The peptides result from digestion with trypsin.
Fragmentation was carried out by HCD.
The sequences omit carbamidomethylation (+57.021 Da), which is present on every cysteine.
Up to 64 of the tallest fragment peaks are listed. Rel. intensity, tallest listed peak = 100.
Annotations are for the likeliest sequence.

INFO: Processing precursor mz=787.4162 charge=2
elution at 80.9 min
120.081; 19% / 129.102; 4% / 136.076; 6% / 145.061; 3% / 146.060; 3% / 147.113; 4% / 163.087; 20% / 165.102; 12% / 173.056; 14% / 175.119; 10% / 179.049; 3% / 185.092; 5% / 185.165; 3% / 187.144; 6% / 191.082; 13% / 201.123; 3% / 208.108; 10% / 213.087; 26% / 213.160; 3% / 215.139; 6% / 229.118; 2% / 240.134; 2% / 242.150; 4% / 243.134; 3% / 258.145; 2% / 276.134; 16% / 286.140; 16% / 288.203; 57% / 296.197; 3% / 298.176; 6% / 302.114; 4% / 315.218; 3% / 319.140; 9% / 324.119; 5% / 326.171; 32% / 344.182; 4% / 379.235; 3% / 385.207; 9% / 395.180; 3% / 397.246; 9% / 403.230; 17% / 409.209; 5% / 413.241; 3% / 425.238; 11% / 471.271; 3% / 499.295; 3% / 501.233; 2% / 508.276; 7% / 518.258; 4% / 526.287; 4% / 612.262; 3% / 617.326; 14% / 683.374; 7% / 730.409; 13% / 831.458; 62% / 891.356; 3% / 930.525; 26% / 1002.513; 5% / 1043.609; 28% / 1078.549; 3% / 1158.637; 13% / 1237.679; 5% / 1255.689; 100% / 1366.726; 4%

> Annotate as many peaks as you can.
{"120.081": "immonium F", "163.087": "a1", "175.119": "y1", "185.092": "int(PD-CO)", "185.165": "int(LV-CO)", "187.144": "int(TI-CO)", "191.082": "b1", "201.123": "int(VT)", "213.087": "int(PD)", "213.160": "int(LV)", "215.139": "int(TI)", "229.118": "int(DL)", "288.203": "y2", "302.114": "b2-NH3", "319.140": "b2", "326.171": "int(PDL)", "403.230": "y3", "425.238": "int(PDLV)", "501.233": "y4-NH3", "518.258": "y4", "526.287": "int(PDLVT)", "617.326": "y5", "683.374": "y12-H2O++", "730.409": "y6", "831.458": "y7", "930.525": "y8", "1043.609": "y9", "1158.637": "y10", "1237.679": "y11-H2O", "1255.689": "y11", "1366.726": "y12-NH3"}

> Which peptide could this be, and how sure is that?
  (carb)-FQPDLVTIVDDLR | 99%

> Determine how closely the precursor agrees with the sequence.
Theoretical m/z = 787.4147, thus error = +2.0 ppm.